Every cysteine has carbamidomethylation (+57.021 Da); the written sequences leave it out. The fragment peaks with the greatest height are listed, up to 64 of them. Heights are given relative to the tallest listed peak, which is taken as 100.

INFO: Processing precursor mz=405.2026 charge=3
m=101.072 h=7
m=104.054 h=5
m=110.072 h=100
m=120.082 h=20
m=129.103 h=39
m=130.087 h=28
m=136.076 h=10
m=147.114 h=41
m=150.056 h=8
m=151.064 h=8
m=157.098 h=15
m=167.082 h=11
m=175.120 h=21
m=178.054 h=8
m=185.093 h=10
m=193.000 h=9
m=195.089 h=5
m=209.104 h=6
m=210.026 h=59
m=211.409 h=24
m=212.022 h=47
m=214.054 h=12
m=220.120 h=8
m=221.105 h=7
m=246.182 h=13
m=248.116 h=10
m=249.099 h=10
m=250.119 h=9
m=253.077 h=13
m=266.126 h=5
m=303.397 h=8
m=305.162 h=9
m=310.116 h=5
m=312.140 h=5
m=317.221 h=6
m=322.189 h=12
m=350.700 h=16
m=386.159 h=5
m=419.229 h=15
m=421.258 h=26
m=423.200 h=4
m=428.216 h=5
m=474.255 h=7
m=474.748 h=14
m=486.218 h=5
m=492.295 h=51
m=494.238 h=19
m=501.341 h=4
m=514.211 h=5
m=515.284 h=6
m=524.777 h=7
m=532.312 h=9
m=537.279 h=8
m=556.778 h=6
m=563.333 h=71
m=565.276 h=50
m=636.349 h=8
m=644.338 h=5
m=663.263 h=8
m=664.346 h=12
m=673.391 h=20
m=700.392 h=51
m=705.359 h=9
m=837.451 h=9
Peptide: TM[Oxidation]QHHAAVFR (secure, 99%)
Modified residues: oxidation on M2; Chemical formula: C52H80N18O14S; Calculated mass: 1212.5822 Da; Mass error: +3.1 ppm; Bond coverage: 8 of 9; Source protein: Succinate dehydrogenase [ubiquinone] flavoprotein subunit, mitochondrial (SdhA, Q94523); Location: 516-525; Species: Drosophila melanogaster
Matched peaks:
y1 +R	175.120
y2 +F	322.189
y3 +V	421.258
y4 +A	492.295
y5 +A	563.333
y6 +H	700.392
y6^2	350.700
y7 +H	837.451
y7^2	419.229
y9^2 +M[Oxidation]Q	556.778
b4	514.211
y2-NH3	305.162
y8-NH3^2	474.748
y9-CH4SO^2	524.777
b2-CH4SO	185.093
a4	486.218
int(HA)	209.104
int(QH)	266.126
Imm-Q	101.072
Imm-M	104.054
Imm-H	110.072
Imm-F	120.082
Apparently also in the isolation window: HGDLAAVK [z=2] - y1 147.114, b2 195.089, y2 246.182, b3 310.116, y3 317.221, b4 423.200, b5 494.238, y5 501.341, b6 565.276, b7 664.346, y7 673.391

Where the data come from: The sample analysed here came from Drosophila melanogaster. The digest was prepared with trypsin. Fragmentation mode: HCD.